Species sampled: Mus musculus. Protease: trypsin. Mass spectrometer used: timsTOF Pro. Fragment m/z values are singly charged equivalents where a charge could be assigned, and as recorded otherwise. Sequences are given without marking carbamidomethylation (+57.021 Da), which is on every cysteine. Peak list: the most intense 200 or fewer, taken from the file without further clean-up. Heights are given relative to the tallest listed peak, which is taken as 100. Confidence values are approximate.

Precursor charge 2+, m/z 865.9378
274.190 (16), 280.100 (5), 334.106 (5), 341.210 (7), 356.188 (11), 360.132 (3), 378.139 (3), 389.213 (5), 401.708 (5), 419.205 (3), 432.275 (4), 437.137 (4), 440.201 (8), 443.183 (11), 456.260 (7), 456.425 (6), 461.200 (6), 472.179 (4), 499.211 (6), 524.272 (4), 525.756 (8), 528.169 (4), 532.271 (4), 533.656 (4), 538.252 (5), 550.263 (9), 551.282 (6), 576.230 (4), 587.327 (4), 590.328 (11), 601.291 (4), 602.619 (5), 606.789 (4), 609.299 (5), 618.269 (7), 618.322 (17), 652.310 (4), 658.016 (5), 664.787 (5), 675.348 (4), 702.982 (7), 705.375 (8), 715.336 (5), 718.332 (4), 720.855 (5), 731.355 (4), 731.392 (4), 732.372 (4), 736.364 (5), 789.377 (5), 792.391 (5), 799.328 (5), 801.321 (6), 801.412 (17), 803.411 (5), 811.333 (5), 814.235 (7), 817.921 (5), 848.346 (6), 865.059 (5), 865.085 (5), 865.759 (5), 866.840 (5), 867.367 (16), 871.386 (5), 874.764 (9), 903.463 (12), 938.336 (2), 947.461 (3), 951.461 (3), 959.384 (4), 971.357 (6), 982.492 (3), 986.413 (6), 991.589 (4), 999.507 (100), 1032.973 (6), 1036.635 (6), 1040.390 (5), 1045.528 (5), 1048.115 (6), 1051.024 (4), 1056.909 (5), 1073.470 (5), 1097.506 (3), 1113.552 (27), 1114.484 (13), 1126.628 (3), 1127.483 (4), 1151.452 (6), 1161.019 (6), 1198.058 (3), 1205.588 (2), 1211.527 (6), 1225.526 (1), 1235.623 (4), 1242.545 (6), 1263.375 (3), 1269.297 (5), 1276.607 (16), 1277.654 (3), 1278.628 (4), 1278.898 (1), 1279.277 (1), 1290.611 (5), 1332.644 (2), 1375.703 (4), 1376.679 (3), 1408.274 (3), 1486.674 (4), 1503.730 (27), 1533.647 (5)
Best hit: NIQVYNPTPN(deam)SLDVR - 90%
Theoretical neutral mass: 1729.8635 Da | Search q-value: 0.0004 | Protein: Collagen alpha-1(XII) chain (Col12a1, Q60847) | Residues: 1941-1955 | Neutral mass: 1729.861 Da | Stretches of unproven order: N1-I2, P7-T8, P9-L12, V14-R15
Annotation:
y2	274.190
b3	356.188
y3	389.213
a5	590.328
b5-NH3	601.291
b5	618.322
b6-NH3	715.336
b6	732.372
y7	801.412
y9-NH3	982.492
y9	999.507
y10	1113.552
y11	1276.607
y12	1375.703
y13	1503.730